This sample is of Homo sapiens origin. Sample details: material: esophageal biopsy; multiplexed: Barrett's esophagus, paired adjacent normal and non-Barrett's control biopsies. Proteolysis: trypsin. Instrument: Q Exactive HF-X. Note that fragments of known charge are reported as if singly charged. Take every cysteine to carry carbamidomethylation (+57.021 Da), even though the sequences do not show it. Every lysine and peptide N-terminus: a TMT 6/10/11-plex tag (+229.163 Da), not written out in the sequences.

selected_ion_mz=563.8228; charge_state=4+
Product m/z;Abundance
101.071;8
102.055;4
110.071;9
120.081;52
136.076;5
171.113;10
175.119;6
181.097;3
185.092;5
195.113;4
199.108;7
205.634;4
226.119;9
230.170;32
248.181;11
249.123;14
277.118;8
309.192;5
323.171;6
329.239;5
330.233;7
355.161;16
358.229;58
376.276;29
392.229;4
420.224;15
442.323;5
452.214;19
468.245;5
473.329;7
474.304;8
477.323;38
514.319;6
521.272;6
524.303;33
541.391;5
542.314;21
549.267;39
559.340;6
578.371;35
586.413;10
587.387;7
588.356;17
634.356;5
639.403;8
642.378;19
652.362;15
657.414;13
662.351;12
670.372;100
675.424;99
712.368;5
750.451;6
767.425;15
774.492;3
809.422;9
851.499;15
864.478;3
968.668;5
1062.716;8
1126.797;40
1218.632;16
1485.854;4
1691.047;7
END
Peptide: QPSQPPPQEIFVPTTK
Probability: 0.99
Theoretical neutral mass: 2251.2618 Da
Precursor error: +0.1 ppm
Share of listed intensity explained: 76%
Bond coverage: 11 of 15
Protein's organism: Homo sapiens
Order not fixed by the main ion series: P2-S3, P7-E9, I10-F11
Marked peaks: b4 (670.372) | y4 (675.424) | b1 (358.229) | immonium F (120.081) | int(PPPQE) (549.267) | y2 (477.323) | y3 (578.371) | b3-H2O (524.303) | cleaved tag (230.170) | y1 (376.276) | b3 (542.314) | a4 (642.378) | int(PPQE) (452.214) | b9 (1218.632) | int(PQE) (355.161) | int(QPPP) (420.224) | b4-H2O (652.362) | b5 (767.425) | y4-H2O (657.414) | int(PPPQEI) (662.351) | int(PT-CO) (171.113) | int(QP) (226.119) | immonium Q (101.071) | a1 (330.233) | int(PT) (199.108) | int(QPP) (323.171) | a3 (514.319) | int(PPQEIF) (712.368) | int(PS) (185.092) | int(PQEI) (468.245) | y11 (1485.854) | int(PP) (195.113) | immonium E (102.055) | b6 (864.478) | y5 (774.492) | int(PT-H2O) (181.097)